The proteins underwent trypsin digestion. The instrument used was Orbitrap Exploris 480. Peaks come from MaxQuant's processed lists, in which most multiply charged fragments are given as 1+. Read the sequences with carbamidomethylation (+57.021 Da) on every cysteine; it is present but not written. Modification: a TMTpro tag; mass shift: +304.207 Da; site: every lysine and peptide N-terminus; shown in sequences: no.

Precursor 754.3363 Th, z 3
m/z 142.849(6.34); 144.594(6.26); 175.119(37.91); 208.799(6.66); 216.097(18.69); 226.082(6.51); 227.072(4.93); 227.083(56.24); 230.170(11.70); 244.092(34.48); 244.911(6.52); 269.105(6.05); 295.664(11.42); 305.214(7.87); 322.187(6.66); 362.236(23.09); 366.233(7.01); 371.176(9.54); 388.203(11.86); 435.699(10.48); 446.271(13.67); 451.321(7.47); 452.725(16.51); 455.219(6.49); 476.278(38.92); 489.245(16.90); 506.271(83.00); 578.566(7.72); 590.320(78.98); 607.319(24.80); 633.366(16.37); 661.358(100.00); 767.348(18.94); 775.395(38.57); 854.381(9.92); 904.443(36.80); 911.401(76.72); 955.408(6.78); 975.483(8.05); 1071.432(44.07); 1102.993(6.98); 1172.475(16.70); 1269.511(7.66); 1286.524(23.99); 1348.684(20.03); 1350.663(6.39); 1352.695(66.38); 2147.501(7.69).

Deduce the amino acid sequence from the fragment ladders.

The precursor ion at m/z 754.3363 carries charge 3+, so its neutral mass is 2259.987 Da.

y series, reading in from the C-terminus, initial value water plus a proton (19.018):
y1 175.119: +156.101 = R
y2 322.187: +147.068 = F
y4 506.271: +184.084 = a mass that would fit P + S
y5 607.319: +101.048 = T
y6 767.348: +160.029 = C(+57.02)
y7 854.381: +87.033 = S
y8 911.401: +57.020 = G
y9 1071.432: +160.031 = C(+57.02)
y10 1172.475: +101.043 = T
y11 1286.524: +114.049 = N
Step from the final y ion to the whole peptide (MH+): 974.47 = a gap, left open

From the N-terminus, the b series, with one proton (1.007) as its origin:
b1 362.236: +361.229 = G with the terminal +304.21
b2 476.278: +114.042 = N
b3 590.320: +114.042 = N
b4 661.358: +71.038 = A
b5 775.395: +114.037 = N
b6 904.443: +129.048 = E
b7 975.483: +71.040 = A

Together the steps give GNNANEANTCGSCT<gap 184.084>FR, with each open stretch written as its mass.

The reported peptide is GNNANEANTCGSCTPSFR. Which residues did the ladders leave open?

184.084: PS, 184.085 by calculation
The whole peptide comes to 2259.992 Da, against 2259.987 measured.

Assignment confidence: very strong, 99%
Peaks accounted for: 175.119 (y(1)+); 216.097 (int. NT); 226.082 (int. NE-H2O); 244.092 (int. NE); 305.214 (whole tag); 322.187 (y(2)+); 362.236 (b(1)+); 476.278 (b(2)+); 489.245 (y(4)-NH3+); 506.271 (y(4)+); 590.320 (b(3)+); 607.319 (y(5)+); 633.366 (a(4)+); 661.358 (b(4)+); 767.348 (y(6)+); 775.395 (b(5)+); 854.381 (y(7)+); 904.443 (b(6)+); 911.401 (y(8)+); 975.483 (b(7)+); 1071.432 (y(9)+); 1172.475 (y(10)+); 1286.524 (y(11)+)